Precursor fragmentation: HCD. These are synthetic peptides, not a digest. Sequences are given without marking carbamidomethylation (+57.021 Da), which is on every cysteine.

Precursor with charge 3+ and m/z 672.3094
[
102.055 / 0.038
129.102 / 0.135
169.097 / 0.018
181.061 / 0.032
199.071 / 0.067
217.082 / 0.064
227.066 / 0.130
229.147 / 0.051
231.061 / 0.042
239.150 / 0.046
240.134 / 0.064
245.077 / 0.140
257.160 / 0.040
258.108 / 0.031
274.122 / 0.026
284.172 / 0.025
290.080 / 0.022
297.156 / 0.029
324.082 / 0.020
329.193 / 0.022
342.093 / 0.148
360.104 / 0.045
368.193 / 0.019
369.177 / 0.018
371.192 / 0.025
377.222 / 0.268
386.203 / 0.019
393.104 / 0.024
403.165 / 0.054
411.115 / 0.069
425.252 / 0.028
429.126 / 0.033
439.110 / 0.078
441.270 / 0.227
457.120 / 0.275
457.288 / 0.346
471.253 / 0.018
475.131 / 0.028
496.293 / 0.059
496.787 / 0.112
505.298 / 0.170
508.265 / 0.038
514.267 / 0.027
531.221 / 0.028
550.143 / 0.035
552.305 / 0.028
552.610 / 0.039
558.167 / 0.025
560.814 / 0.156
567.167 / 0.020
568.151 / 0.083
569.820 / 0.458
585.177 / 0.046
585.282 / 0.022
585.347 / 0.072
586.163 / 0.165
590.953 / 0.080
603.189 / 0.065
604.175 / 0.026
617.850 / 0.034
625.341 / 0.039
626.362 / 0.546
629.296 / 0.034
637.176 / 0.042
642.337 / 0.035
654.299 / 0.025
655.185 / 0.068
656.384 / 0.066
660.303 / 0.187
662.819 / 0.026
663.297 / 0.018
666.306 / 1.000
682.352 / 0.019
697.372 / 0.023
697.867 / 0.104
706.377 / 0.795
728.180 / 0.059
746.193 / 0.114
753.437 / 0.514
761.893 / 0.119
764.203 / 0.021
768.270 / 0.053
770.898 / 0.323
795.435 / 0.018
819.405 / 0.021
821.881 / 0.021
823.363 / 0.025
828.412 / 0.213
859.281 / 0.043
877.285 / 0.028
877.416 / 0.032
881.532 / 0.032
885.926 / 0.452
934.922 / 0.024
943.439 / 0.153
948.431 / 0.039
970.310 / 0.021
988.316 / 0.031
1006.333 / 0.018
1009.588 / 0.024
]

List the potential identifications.
EDDDECLEQKPAQPGRK
Conf.: secure

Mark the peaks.
666.31 → prec-H2O+++
706.38 → y12++
626.36 → y11++
753.44 → y7
569.82 → y10++
885.93 → y15++
457.29 → y4
770.90 → y13++
457.12 → b4-H2O
377.22 → y7++
441.27 → y8++
828.41 → y14++
505.30 → y9++
586.16 → b5-H2O
560.81 → y10-H2O++
943.44 → y16++
342.09 → b3-H2O
245.08 → b2
129.10 → y1-H2O
227.07 → b2-H2O
761.89 → y13-H2O++
746.19 → b6-H2O
496.79 → y9-NH3++
697.87 → y12-NH3++
590.95 → y15+++
585.35 → y5
656.38 → y6
217.08 → a2
403.17 → internal ECL
229.15 → y4++
360.10 → b3
859.28 → b7-H2O
231.06 → internal DD
257.16 → internal QK
552.61 → y14+++
102.06 → a1
617.85 → y11-NH3++
629.30 → y16+++
881.53 → y8
877.42 → y15-NH3++
988.32 → b8-H2O
258.11 → internal EQ
297.16 → internal PAQ
531.22 → internal CLEQ
877.29 → b7
425.25 → internal QKPA
475.13 → b4
604.18 → b5
274.12 → internal CL
371.19 → internal LEQ
1009.59 → y9
697.37 → y12-H2O++
290.08 → internal EC
764.20 → b6
819.41 → y14-H2O++
368.19 → internal EQK-H2O
386.20 → internal EQK
1006.33 → b8
169.10 → internal PA